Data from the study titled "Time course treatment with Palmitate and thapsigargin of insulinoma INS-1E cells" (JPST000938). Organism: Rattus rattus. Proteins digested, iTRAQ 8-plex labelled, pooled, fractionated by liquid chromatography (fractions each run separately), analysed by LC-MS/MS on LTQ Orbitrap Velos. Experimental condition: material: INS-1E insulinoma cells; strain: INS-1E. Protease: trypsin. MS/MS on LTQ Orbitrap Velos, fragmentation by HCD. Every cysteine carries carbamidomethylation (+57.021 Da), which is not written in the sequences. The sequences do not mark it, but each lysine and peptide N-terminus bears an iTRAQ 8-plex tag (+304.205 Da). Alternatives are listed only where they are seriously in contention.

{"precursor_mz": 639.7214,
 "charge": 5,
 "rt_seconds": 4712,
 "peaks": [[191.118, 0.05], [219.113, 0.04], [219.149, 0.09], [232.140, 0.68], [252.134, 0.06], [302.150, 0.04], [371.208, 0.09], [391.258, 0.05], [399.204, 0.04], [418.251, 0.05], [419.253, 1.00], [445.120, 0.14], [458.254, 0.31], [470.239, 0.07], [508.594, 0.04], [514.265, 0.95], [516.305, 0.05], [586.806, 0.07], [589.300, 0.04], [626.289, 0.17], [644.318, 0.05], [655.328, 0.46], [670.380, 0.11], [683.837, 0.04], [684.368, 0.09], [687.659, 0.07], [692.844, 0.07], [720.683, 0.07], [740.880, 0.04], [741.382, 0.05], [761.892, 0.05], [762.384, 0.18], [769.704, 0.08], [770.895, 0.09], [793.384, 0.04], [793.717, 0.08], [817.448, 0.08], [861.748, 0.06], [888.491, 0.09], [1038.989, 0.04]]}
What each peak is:
* 232.140 = y2
* 589.300 = y5
* 458.254 = y8^2
* 586.806 = y11^2
* 644.318 = y12^2
* 770.895 = y14^2
* 514.265 = y14^3
* 687.659 = y18^3
* 720.683 = y19^3
* 769.704 = y20^3
* 793.384 = y21^3
* 419.253 = b1
* 516.305 = b2
* 670.380 = b4
* 817.448 = b5
* 888.491 = b6
* 761.892 = y14-H2O^2
* 762.384 = y14-NH3^2
* 391.258 = a1
* 191.118 = int. FA-CO
* 219.113 = int. FA
* 252.134 = int. PPG
* 302.150 = int. PGF
* 399.204 = int. PPGF
* 470.239 = int. PPGFA
* 626.289 = int. PRDAAD
* 793.717 = y21^3 13C
Ranked matches:
  NPPGFAFVEFEDPRDAADAVRELDGR (0.99)
Matched intensity: 79%